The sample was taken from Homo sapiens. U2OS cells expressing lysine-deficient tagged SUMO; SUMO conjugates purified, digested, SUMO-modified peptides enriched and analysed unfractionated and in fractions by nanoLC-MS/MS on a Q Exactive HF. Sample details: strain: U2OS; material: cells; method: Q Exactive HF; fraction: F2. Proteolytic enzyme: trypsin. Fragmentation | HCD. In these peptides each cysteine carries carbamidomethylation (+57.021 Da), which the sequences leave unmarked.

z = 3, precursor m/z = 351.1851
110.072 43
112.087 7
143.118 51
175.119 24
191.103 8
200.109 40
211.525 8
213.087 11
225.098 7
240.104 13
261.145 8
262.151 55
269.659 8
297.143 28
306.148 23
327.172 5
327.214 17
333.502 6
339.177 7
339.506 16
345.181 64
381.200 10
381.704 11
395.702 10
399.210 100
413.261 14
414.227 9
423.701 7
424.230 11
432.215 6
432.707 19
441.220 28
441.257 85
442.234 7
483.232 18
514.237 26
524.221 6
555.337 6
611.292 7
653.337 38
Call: GIRNPDHSR
Reliability: firm, 99%
Modifications: none; Elemental formula: C42H70N18O14; Calculated mass: 1050.5319 Da; Error: +1.5 ppm; Neutral mass: 1050.533 Da
Fragment ions:
110.072 43 imm. H
112.087 7 imm. R-NH3
143.118 51 a2
175.119 24 y1
191.103 8 y3-H2O++
200.109 40 y3++
211.525 8 ?
213.087 11 internal-PD
225.098 7 internal-HS
240.104 13 ?
261.145 8 b5-NH3++
262.151 55 y2
269.659 8 b5++
297.143 28 y5-H2O++
306.148 23 y5++
327.172 5 b6++
327.214 17 b3
333.502 6 ?
339.177 7 ?
339.506 16 ?
345.181 64 precursor-H2O+++
381.200 10 y3-H2O
381.704 11 ?
395.702 10 b7++
399.210 100 y3
413.261 14 a4
414.227 9 ?
423.701 7 ?
424.230 11 b4-NH3
432.215 6 y7-H2O++
432.707 19 y7-NH3++
441.220 28 y7++
441.257 85 b4
442.234 7 ?
483.232 18 internal-RNPD
514.237 26 y4
524.221 6 ?
555.337 6 ?
611.292 7 y5
653.337 38 b6